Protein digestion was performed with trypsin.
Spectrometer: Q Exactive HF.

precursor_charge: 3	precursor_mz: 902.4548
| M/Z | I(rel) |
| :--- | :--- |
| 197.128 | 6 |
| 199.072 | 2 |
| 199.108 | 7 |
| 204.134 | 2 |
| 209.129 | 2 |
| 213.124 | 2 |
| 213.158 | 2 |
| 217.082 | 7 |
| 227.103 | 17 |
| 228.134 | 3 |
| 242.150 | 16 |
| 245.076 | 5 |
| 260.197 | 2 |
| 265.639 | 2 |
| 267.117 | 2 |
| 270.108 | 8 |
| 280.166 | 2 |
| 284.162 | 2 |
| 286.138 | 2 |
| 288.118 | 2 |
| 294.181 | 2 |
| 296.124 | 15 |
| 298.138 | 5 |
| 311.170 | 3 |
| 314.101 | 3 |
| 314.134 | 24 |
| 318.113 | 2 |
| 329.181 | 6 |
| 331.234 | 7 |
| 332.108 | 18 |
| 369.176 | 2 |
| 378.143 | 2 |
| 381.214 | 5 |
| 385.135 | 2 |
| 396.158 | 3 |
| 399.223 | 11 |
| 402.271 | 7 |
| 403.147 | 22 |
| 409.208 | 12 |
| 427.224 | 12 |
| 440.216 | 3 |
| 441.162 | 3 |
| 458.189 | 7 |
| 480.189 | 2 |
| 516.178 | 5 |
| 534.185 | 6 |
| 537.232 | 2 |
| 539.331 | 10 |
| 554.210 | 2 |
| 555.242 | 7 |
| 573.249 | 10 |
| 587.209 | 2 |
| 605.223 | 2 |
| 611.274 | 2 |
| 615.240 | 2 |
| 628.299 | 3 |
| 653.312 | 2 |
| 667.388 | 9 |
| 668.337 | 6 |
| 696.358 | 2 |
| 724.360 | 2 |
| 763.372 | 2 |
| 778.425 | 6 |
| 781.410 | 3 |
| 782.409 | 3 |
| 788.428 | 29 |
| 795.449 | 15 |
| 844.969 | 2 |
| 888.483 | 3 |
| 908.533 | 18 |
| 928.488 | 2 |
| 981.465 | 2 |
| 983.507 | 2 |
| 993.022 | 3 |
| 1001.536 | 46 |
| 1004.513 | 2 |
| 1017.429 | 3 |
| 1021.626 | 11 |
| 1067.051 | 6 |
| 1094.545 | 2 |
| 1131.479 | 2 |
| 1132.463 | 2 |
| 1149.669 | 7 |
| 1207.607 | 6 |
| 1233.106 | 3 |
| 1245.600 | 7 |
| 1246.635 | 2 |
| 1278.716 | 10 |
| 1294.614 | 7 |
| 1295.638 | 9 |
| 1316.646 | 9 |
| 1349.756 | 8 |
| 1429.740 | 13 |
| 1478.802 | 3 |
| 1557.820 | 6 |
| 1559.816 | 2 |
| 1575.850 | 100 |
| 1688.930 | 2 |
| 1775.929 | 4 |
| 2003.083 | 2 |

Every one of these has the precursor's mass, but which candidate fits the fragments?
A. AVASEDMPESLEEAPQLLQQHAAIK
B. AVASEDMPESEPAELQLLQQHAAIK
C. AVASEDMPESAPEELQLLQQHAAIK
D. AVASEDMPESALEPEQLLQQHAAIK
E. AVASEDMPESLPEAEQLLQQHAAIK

The answer is AVASEDMPESLPEAEQLLQQHAAIK, option E.

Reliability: 99%
Ions assigned: 260.197 -> y2, 331.234 -> y3, 402.271 -> y4, 539.331 -> y5, 667.388 -> y6, 795.449 -> y7, 908.533 -> y8, 1021.626 -> y9, 1149.669 -> y10, 1278.716 -> y11, 1349.756 -> y12, 1478.802 -> y13, 1575.850 -> y14, 788.428 -> y14(2+), 1688.930 -> y15, 844.969 -> y15(2+), 888.483 -> y16(2+), 1001.536 -> y18(2+), 1067.051 -> y19(2+), 242.150 -> b3, 329.181 -> b4, 573.249 -> b6, 1017.429 -> b10, 778.425 -> y7-NH3, 993.022 -> y18-NH3(2+), 311.170 -> b4-H2O, 440.216 -> b5-H2O, 555.242 -> b6-H2O, 199.072 -> int SE-H2O, 199.108 -> int PE-CO, 217.082 -> int SE, 227.103 -> int PE, 245.076 -> int ED, 270.108 -> int ASE-H2O, 288.118 -> int ASE, 296.124 -> int PES-H2O, 298.138 -> int PEA, 314.101 -> int SED-H2O, 314.134 -> int PES, 332.108 -> int SED, 403.147 -> int ASED, 458.189 -> int EAEQ, 653.312 -> int PESLPE